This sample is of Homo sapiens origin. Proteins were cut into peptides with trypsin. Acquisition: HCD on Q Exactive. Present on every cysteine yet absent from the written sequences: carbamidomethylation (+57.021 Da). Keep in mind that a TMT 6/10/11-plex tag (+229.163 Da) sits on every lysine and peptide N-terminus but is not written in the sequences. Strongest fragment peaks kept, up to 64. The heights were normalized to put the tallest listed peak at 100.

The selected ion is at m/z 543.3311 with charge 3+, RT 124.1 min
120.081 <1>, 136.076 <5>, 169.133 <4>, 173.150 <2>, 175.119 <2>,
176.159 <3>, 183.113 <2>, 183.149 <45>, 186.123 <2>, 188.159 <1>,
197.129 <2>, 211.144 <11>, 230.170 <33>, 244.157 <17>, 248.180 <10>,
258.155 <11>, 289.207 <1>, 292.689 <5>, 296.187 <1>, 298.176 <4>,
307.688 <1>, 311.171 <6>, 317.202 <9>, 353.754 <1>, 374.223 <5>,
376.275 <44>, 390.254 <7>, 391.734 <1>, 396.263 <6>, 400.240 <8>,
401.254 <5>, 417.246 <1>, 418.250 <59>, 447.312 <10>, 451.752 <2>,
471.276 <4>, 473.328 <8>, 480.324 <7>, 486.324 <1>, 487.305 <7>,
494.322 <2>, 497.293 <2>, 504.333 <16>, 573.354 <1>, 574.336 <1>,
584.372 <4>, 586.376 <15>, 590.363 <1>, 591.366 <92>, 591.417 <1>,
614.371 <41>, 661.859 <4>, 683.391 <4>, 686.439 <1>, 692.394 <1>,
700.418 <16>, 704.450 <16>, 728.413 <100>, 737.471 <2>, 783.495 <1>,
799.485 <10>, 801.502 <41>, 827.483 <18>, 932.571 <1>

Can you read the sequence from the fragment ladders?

The precursor, m/z 543.3311 with charge state 3+, has neutral mass 1626.971 Da.

From a start of water plus a proton (19.018), the y ions read from the C-terminal end:
y1 376.275: +357.257 = K(+229.16)
y2 504.333: +128.058 = Q
y3 591.366: +87.033 = S
y4 704.450: +113.084 = L/I
y5 801.502: +97.052 = P
From the last y ion to the whole peptide (MH+): 826.48 = a gap (residues unknown)

b ions in order from the N-terminus, measured from a proton (1.007):
b1 317.202: +316.195 = S with the terminal +229.16
b2 418.250: +101.048 = T
b4 614.371: +196.121 = a gap that may be P + V (this step gives no order)
b5 728.413: +114.042 = N
b6 827.483: +99.070 = V

That gives ST(196.121 Da)NVPLSQK; these steps do not settle the rest. L = Leu or Ile.

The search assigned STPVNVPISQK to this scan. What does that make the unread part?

PV accounts for the 196.121 gap (calc. 196.121).
The whole peptide comes to 1626.971 Da, against 1626.971 measured.

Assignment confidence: very high, 99%
What each peak is: 169.13 = internal PV-CO; 183.15 = internal PI-CO; 197.13 = internal PV; 211.14 = internal PI; 230.17 = whole tag; 244.16 = y2-NH3 2+; 289.21 = a1; 296.19 = y3 2+; 298.18 = internal TPV; 311.17 = internal PVN; 317.20 = b1; 376.28 = y1; 390.25 = a2; 400.24 = b2-H2O; 401.25 = y5 2+; 418.25 = b2; 486.32 = y2-H2O; 487.31 = a3; 497.29 = b3-H2O; 504.33 = y2; 573.35 = y3-H2O; 574.34 = y3-NH3; 586.38 = a4; 591.37 = y3; 614.37 = b4; 686.44 = y4-H2O; 700.42 = a5; 704.45 = y4; 728.41 = b5; 783.50 = y5-H2O; 799.49 = a6; 801.50 = y5; 827.48 = b6